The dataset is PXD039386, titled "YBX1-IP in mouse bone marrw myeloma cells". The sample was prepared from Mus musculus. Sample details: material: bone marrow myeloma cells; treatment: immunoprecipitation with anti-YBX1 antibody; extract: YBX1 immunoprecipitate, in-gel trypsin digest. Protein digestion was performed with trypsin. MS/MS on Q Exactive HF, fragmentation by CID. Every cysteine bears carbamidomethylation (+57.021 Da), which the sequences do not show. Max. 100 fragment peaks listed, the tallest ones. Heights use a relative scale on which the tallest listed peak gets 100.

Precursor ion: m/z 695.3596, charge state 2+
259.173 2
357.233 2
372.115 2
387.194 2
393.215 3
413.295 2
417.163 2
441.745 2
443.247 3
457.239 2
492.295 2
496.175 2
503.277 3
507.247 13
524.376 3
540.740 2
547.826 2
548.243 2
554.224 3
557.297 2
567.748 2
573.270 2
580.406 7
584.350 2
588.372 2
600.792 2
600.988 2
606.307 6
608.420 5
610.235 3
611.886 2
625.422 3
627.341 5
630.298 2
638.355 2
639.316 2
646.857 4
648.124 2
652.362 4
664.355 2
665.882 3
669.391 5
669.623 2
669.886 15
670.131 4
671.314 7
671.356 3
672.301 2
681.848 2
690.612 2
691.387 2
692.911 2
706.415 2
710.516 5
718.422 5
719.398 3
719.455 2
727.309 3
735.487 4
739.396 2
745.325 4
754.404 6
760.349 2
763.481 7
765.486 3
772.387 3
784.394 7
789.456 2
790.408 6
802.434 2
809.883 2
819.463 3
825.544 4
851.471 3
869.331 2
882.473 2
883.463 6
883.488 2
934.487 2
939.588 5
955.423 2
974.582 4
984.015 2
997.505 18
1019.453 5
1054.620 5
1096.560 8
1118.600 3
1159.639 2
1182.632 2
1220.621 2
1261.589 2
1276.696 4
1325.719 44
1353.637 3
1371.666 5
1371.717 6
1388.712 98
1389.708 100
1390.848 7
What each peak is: no ion series assigned
Best match: unidentified
Observed mass: 1388.705 Da